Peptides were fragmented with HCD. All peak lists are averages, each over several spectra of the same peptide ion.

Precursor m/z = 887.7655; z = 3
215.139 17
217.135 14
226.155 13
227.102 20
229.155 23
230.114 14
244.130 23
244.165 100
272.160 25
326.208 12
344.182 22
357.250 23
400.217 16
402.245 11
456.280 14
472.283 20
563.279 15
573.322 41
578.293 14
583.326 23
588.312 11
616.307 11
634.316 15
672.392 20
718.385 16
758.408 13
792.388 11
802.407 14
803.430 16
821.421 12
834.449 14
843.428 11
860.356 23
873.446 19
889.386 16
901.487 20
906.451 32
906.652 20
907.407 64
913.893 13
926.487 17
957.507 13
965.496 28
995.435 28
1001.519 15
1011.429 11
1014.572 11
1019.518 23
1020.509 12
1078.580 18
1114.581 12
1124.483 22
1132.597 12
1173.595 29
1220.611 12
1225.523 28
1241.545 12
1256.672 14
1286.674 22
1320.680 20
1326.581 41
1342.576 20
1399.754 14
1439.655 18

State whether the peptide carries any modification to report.
Yes. The peptide carries the following: oxidation on M13 and dioxidation on C18.

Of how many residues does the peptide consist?
A total of 25 residues.

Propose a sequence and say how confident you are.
{"SALQYAASVAGLM[Oxidation]ITTEC[Dioxidation]MVTDLPK": "90%", "SALQYAASVAGLMITTEC[Dioxidation]M[Oxidation]VTDLPK": "5%"}
Localization is not certain.

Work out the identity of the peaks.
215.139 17 unknown
217.135 14 unknown
226.155 13 y2-H2O
227.102 20 unknown
229.155 23 unknown
230.114 14 AAS internal
244.130 23 unknown
244.165 100 y2
272.160 25 b3
326.208 12 unknown
344.182 22 unknown
357.250 23 y3
400.217 16 b4
402.245 11 unknown
456.280 14 unknown
472.283 20 unknown
563.279 15 b5
573.322 41 y5
578.293 14 unknown
583.326 23 unknown
588.312 11 unknown
616.307 11 b6-H2O
634.316 15 b6
672.392 20 y6
718.385 16 unknown
758.408 13 unknown
792.388 11 b8
802.407 14 unknown
803.430 16 y7
821.421 12 unknown
834.449 14 unknown
843.428 11 unknown
860.356 23 unknown
873.446 19 b9-H2O
889.386 16 unknown
901.487 20 unknown
906.451 32 unknown
906.652 20 unknown
907.407 64 unknown
913.893 13 unknown
926.487 17 unknown
957.507 13 unknown
965.496 28 unknown
995.435 28 unknown
1001.519 15 unknown
1011.429 11 unknown
1014.572 11 unknown
1019.518 23 b11
1020.509 12 b11 iso1
1078.580 18 unknown
1114.581 12 b12-H2O
1124.483 22 unknown
1132.597 12 b12
1173.595 29 unknown
1220.611 12 unknown
1225.523 28 unknown
1241.545 12 unknown
1256.672 14 unknown
1286.674 22 unknown
1320.680 20 unknown
1326.581 41 unknown
1342.576 20 unknown
1399.754 14 unknown
1439.655 18 unknown

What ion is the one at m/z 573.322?
The m/z 573.322 peak is y5, meaning the last 5 residues (TDLPK), charge 1+.

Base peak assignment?
You are looking at y2 at m/z 244.165, which corresponds to the last 2 residues (PK), charge 1+.

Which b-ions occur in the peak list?
b3, b4, b5, b6, b8, b11 and b12.

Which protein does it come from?
Chaperonin GroEL (groEL, P0A6F5), residues 502 to 526.